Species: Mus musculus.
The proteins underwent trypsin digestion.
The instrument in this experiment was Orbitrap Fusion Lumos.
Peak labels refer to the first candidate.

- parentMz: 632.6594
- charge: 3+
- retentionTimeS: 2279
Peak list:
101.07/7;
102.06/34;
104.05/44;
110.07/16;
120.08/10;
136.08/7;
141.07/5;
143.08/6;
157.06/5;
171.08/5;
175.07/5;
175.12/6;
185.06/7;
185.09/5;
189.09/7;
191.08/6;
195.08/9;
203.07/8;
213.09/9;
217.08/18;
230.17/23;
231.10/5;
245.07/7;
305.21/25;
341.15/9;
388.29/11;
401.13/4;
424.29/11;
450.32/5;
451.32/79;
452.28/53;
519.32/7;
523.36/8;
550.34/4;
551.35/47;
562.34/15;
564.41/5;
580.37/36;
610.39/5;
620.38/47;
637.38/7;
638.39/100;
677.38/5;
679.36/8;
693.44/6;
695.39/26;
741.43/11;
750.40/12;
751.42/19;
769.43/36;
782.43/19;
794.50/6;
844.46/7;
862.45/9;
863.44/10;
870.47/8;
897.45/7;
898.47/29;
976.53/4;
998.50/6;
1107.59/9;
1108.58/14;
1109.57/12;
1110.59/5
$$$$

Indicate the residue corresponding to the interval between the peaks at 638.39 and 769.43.
They sit 131.04 apart, and that matches methionine (M) (residue mass 131.04).

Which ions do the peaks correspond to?
m/z 451.32: y1
m/z 580.37: y2
m/z 695.39: y3
m/z 782.43: y4
m/z 897.45: y5
m/z 998.50: y6
m/z 452.28: b1
m/z 551.35: b2
m/z 638.39: b3
m/z 769.43: b4
m/z 898.47: b5
m/z 677.38: y3-H2O
m/z 620.38: b3-H2O
m/z 751.42: b4-H2O
m/z 424.29: a1
m/z 523.36: a2
m/z 610.39: a3
m/z 741.43: a4
m/z 870.47: a5
m/z 175.07: internal DS-CO
m/z 185.06: internal DS-H2O
m/z 189.09: internal TD-CO
m/z 203.07: internal DS
m/z 213.09: internal ET-H2O
m/z 217.08: internal TD
m/z 231.10: internal ET
m/z 102.06: imm(E)
m/z 104.05: imm(M)
m/z 120.08: imm(F)
m/z 305.21: whole tag

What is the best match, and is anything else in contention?
(+304.21)-FVSMETDSDEK(+304.21)
Confidence: confident, 99%

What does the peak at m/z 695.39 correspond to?
m/z: 695.39 | Ion: y3 | Description: the last 3 residues (DEK), charge 1+